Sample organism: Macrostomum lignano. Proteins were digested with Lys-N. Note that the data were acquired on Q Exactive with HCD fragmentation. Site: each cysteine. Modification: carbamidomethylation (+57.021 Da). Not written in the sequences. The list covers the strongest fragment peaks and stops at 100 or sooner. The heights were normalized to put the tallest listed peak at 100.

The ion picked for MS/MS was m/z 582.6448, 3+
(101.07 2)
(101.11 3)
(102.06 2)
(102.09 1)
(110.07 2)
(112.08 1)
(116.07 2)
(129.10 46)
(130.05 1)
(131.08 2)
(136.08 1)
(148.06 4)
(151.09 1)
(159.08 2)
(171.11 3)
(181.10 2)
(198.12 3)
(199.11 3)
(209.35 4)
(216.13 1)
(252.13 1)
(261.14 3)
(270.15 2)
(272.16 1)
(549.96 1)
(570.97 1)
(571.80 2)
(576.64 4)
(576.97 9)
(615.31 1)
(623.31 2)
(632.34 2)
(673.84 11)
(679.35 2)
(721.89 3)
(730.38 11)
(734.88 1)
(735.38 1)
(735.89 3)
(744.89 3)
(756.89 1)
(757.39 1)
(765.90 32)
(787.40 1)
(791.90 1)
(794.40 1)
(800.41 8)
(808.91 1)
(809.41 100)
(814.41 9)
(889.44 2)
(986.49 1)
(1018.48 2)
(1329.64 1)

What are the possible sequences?
KSALTAREQERSQLE - 0.99

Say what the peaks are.
148.06 y1 | 261.14 y2 | 632.34 y5 | 889.44 y7 | 1018.48 y8 | 623.31 y10++ | 673.84 y11++ | 730.38 y12++ | 765.90 y13++ | 809.41 y14++ | 216.13 b2 | 130.05 y1-H2O | 615.31 y5-NH3 | 1329.64 y11-NH3 | 756.89 y13-H2O++ | 757.39 y13-NH3++ | 800.41 y14-H2O++ | 198.12 b2-H2O | 199.11 b2-NH3 | 270.15 b3-NH3 | 734.88 b13-NH3++ | 101.11 a1 | 576.64 precursor-H2O+++ | 576.97 precursor-NH3+++ | 131.08 int. SA-CO | 159.08 int. SA | 272.16 int. SAL | 101.07 immonium Q | 102.06 immonium E | 735.38 b13-NH3++ iso1 | 735.89 b13-NH3++ iso2

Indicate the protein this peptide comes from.
Rootletin (A0A1I8IN59), residues 710 to 724 (shared; other genes: 4).